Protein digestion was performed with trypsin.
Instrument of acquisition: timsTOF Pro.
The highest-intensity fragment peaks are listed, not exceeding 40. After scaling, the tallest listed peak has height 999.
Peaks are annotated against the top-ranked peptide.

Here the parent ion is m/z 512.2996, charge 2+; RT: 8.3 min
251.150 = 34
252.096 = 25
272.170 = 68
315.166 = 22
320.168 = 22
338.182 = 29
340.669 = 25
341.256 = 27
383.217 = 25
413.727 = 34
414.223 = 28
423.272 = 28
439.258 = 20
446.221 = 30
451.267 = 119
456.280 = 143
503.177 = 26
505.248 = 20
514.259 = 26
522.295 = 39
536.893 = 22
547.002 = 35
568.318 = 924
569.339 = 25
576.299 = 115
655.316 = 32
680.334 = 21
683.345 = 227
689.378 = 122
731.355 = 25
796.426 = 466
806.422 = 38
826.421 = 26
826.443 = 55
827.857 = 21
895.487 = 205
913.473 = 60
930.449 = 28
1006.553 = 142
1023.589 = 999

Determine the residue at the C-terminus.
It is arginine (R).

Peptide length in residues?
Residues: 9.

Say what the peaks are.
y2 +PR at 272.170, y5 +PAQ at 568.318, y6 +D at 683.345, y7 +L at 796.426, y8 +V at 895.487, b3 +KVL at 341.256, b4 +D at 456.280, b4-NH3 at 439.258, precursor at 1023.589

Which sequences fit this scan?
KVLDPAQPR, probability 99%

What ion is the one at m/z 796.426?
What appears at m/z 796.426 is y7, namely the last 7 residues (LDPAQPR), charge 1+.

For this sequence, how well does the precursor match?
The error is -2.6 ppm, given a calculated m/z of 512.3009.

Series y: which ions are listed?
y2, y5, y6, y7 and y8.

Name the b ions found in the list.
b3 and b4.